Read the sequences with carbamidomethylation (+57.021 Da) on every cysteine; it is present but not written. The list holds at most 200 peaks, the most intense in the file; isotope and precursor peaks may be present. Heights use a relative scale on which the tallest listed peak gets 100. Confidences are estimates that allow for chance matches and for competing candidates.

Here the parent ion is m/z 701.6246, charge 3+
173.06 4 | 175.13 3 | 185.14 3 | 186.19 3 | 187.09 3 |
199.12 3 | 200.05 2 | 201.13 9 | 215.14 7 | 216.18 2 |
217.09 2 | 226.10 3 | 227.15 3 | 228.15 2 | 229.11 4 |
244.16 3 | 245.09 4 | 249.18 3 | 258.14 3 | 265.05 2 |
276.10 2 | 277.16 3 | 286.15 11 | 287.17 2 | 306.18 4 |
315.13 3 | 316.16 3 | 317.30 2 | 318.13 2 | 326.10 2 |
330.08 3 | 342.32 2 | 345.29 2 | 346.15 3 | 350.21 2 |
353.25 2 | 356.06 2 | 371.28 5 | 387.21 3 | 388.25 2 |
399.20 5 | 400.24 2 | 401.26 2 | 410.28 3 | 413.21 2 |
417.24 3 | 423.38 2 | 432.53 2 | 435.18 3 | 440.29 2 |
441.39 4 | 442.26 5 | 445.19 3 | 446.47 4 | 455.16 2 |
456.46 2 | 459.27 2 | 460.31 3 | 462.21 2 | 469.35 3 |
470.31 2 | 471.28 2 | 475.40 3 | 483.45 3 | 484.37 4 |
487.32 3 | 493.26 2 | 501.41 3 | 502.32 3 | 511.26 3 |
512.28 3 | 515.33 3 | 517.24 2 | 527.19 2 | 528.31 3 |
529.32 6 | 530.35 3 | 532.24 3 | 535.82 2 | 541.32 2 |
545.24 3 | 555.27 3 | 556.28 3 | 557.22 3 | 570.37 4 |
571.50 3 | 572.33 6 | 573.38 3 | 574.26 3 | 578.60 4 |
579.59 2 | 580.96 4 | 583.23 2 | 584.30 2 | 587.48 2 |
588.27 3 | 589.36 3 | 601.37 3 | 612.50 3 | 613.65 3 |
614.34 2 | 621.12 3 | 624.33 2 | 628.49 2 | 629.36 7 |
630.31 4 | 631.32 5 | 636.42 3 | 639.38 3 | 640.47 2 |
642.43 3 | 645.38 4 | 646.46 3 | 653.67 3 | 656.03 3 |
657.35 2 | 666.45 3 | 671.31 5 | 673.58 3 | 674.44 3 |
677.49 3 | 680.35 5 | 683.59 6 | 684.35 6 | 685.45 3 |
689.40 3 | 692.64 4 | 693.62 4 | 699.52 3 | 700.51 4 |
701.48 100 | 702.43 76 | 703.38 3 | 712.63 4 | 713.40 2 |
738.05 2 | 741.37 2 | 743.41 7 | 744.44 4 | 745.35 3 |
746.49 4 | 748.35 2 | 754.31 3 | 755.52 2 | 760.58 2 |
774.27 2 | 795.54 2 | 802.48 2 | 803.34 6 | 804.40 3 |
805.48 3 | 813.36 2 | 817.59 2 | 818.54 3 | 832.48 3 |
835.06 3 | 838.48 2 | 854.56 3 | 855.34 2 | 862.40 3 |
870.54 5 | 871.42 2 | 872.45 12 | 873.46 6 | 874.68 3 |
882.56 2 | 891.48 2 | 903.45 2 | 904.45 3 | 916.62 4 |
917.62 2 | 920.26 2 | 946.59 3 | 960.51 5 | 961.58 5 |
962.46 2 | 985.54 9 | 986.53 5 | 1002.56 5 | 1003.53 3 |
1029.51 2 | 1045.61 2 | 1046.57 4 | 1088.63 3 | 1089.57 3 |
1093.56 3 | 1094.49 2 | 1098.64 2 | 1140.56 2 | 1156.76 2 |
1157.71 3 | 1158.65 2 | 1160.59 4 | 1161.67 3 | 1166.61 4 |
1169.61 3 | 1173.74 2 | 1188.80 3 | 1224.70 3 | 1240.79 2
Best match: EAYADEAEMFQM(+15.99)VHEMR
Confidence: probable
Alternatives: none close
Mods: oxidation on M12; Elemental formula: C88H131N23O31S3; Calculated mass: 2101.8543 Da; Explained intensity: 7%; Neutral mass: 2101.852 Da; Stretches of unproven order: E1-A2, A4-A7, H14-E15
Peak annotations:
175.13	y1
306.18	y2
572.33	y4
671.31	y5
818.54	y6
946.59	y7
1093.56	y8
1224.70	y9
677.49	y10^2+
870.54	y14^2+
580.96	y14^3+
201.13	b2
173.06	a2
1094.49	y8 iso1

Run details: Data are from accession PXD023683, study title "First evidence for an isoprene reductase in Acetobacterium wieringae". Sample conditions: organism: enrichment culture (Acetobacterium wieringae and Comamonas sp.); material: cells; medium: H2/bicarbonate minimal medium; treatment: isoprene; time: 10 days. The proteins were cleaved with trypsin. Precursors were fragmented using HCD; instrument: Orbitrap Fusion Lumos. Fragment tolerance: 0.5 m/z.